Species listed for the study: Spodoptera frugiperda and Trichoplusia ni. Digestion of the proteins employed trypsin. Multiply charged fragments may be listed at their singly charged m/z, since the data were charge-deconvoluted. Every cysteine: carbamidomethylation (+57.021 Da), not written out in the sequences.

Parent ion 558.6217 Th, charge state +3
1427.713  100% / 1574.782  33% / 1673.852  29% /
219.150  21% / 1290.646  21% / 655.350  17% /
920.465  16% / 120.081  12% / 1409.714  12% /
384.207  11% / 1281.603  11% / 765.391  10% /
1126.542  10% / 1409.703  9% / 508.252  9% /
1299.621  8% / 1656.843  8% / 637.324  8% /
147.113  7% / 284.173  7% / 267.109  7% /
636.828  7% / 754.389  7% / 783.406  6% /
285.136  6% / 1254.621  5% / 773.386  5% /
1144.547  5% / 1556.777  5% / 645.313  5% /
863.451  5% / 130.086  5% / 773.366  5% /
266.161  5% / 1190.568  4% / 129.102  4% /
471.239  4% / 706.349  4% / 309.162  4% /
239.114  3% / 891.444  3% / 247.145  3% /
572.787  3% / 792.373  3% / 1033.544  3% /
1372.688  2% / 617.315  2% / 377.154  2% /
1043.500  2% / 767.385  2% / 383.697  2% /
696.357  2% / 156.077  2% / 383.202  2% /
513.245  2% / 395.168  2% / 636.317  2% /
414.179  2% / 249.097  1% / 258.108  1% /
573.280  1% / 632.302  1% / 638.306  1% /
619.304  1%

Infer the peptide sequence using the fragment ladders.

The neutral mass is 1672.843 Da for the 3+ precursor at m/z 558.6217.

y ions, from the C-terminus, starting at water plus a proton (19.018):
y1 147.113: +128.095 = K
y2 284.173: +137.060 = H
y? 655.350: +371.177 = a gap (residues unknown)
y? 783.406: +128.056 = Q
y? 920.465: +137.059 = H
y? 1033.544: +113.079 = L/I
y? 1290.646: +257.102 = a mass that would fit A + W, or C(+57.02) + P, or E + Q
y? 1427.713: +137.067 = H
y? 1574.782: +147.069 = F
Going from the last y ion to the whole peptide (MH+): 99.07 = V

b series read N-terminus first; origin at a proton (1.007):
b2 247.145: +246.138 = a mass that would fit F + V
b3 384.207: +137.062 = H
b4 513.245: +129.038 = E
b6 754.389: +241.144 = a mass that would fit L/I + Q
b7 891.444: +137.055 = H
b? 1190.568: +299.124 = a gap (residues unknown)

From b 513.245, y 1033.544 and the neutral mass: 128.07 = Q
From b 1190.568, y 655.350 and the neutral mass: 171.06 = a mass that would fit G + N
From b 1190.568, y 284.173 and the neutral mass: 200.12 = a mass that would fit L/I + S, or T + V

That gives VFHEQLHQ[171.06][200.12]HK; these steps do not settle the rest. Any L could be I.

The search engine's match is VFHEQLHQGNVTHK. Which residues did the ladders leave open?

GN weighs 171.064, for the gap of 171.06.
VT weighs 200.116, for the gap of 200.12.
Whole peptide: calculated 1672.843 Da, measured 1672.843.

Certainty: 99%
Peak annotations: 147.113 y1 +K, 284.173 y2 +H, 655.350 y6, 783.406 y7 +Q, 920.465 y8 +H, 1033.544 y9 +L, 1290.646 y11 +EQ, 1427.713 y12 +H, 1574.782 y13 +F, 247.145 b2 +VF, 384.207 b3 +H, 513.245 b4 +E, 754.389 b6 +QL, 891.444 b7 +H, 1190.568 b10 +QGN, 645.313 b11^2 +V, 129.102 y1-H2O, 130.086 y1-NH3, 266.161 y2-H2O, 765.391 y7-H2O, 383.202 y7-H2O^2, 383.697 y7-NH3^2, 572.787 y10-NH3^2, 636.828 y11-H2O^2, 637.324 y11-NH3^2, 1409.703 y12-H2O, 1556.777 y13-H2O, 636.317 b11-H2O^2, 1372.688 b12-H2O, 219.150 a2, 863.451 a7, 1673.852 precursor, 239.114 int(TH), 249.097 int(HE-H2O), 258.108 int(EQ), 267.109 int(HE), 285.136 int(FH), 377.154 int(HEQ-H2O), 395.168 int(HEQ), 414.179 int(FHE), 508.252 int(HEQL), 120.081 imm(F)